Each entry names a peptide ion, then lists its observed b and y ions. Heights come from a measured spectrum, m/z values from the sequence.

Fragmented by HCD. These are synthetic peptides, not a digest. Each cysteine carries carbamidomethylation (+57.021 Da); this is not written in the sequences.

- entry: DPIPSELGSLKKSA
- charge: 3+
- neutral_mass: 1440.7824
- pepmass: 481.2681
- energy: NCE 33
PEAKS
177.087 / 10 y2
213.087 / 72 b2
305.182 / 16 y3
317.200 / 2 y6++
326.171 / 18 b3
345.711 / 3 y7++
402.253 / 5 y8++
433.277 / 8 y4
466.774 / 4 y9++
510.290 / 12 y10++
546.361 / 2 y5
558.817 / 100 y11++
615.359 / 5 y12++
633.393 / 3 y6
690.414 / 13 y7
803.499 / 6 y8
932.541 / 4 y9
1019.573 / 7 y10

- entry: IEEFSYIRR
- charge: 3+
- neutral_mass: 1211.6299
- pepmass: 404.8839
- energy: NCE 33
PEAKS
175.119 / 67 y1
243.134 / 7 b2
304.187 / 3 y4++
331.220 / 2 y2
347.703 / 7 y5++
421.238 / 41 y6++
444.304 / 3 y3
485.759 / 61 y7++
550.280 / 100 y8++
607.367 / 3 y4
694.399 / 7 y5
841.468 / 4 y6

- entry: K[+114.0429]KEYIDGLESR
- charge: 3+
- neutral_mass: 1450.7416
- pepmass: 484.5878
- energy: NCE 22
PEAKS
175.119 / 2 y1
252.642 / 4 y4++
262.151 / 14 y2
281.153 / 5 y5++
332.177 / 6 b4++
338.667 / 13 y6++
388.719 / 25 b5++
391.194 / 49 y3
395.209 / 4 y7++
446.232 / 40 b6++
474.743 / 8 b7++
500.283 / 4 b3
504.278 / 14 y4
531.285 / 14 b8++
561.299 / 52 y5
595.806 / 5 b9++
663.346 / 38 b4
676.326 / 100 y6
776.430 / 19 b5
789.410 / 4 y7
891.457 / 8 b6
948.479 / 9 b7

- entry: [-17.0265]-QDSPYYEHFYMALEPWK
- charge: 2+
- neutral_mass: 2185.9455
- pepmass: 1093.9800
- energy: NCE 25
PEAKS
147.113 / 7 y1
333.192 / 4 y2
411.151 / 7 b4
430.245 / 100 y3
559.287 / 17 y4
574.214 / 22 b5
661.324 / 6 y10++
672.372 / 8 y5
722.779 / 2 b11++
725.845 / 4 y11++
737.278 / 9 b6
743.409 / 11 y6
758.298 / 3 b12++
807.376 / 14 y12++
866.320 / 5 b7
874.449 / 9 y7
937.435 / 21 y14++
980.951 / 48 y15++
1003.379 / 18 b8
1037.512 / 21 y8
1150.448 / 15 b9
1184.581 / 17 y9
1313.511 / 8 b10
1321.640 / 25 y10
1444.551 / 8 b11
1450.682 / 13 y11
1515.589 / 8 b12
1613.746 / 5 y12
1628.673 / 12 b13
1757.715 / 33 b14
1776.809 / 2 y13

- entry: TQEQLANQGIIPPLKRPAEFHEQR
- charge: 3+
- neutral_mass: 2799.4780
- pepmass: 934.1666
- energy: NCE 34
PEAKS
175.119 / 18 y1
230.114 / 52 b2
303.178 / 32 y2
359.156 / 22 b3
487.215 / 14 b4
600.299 / 10 b5
649.342 / 7 y10++
716.347 / 10 y5
754.410 / 10 y12++
802.936 / 100 y13++
859.478 / 18 y14++
916.021 / 10 y15++
944.531 / 58 y16++
1008.560 / 26 y17++
1013.480 / 18 y8
1065.582 / 42 y18++
1101.101 / 53 y19++
1157.643 / 30 y20++
1221.672 / 9 y21++
1286.193 / 17 y22++

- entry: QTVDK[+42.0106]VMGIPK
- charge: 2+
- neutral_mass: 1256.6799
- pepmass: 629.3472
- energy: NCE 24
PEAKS
147.113 / 5 y1
230.114 / 11 b2
244.166 / 100 y2
329.182 / 3 b3
357.250 / 4 y3
407.746 / 2 y7++
414.271 / 16 y4
444.209 / 8 b4
465.260 / 7 y8++
514.794 / 6 y9++
545.312 / 24 y5
565.318 / 2 y10++
614.314 / 2 b5
644.380 / 22 y6
713.383 / 2 b6
814.486 / 11 y7
844.423 / 1 b7
901.445 / 2 b8
929.512 / 26 y8
1014.529 / 7 b9
1028.581 / 24 y9
1129.629 / 4 y10

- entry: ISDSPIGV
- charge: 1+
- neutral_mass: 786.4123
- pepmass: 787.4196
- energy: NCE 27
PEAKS
201.123 / 2 b2
288.192 / 3 y3
316.150 / 3 b3
385.245 / 100 y4
403.182 / 16 b4
472.277 / 12 y5
500.235 / 36 b5
587.304 / 2 y6
613.319 / 21 b6
670.341 / 9 b7
674.336 / 3 y7

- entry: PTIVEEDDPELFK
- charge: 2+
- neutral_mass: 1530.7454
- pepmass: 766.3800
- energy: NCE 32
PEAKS
147.113 / 12 y1
199.108 / 69 b2
294.181 / 75 y2
312.192 / 47 b3
407.265 / 17 y3
411.260 / 14 b4
536.308 / 3 y4
540.303 / 6 b5
633.361 / 100 y5
669.345 / 3 b6
748.388 / 13 y6
784.372 / 3 b7
863.415 / 12 y7
899.399 / 10 b8
992.457 / 17 y8
1121.500 / 36 y9
1125.495 / 4 b10
1220.568 / 36 y10
1333.652 / 14 y11
1434.700 / 8 y12

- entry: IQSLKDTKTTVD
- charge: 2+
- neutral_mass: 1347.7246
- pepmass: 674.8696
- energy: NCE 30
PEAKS
233.113 / 19 y2
242.150 / 100 b2
329.182 / 38 b3
554.298 / 35 y10++
558.817 / 15 b10++
608.351 / 38 b11++
618.328 / 42 y11++
664.351 / 19 y6
685.388 / 19 b6
779.378 / 19 y7
786.436 / 12 b7
907.473 / 23 y8
914.531 / 15 b8
1020.557 / 12 y9
1107.589 / 50 y10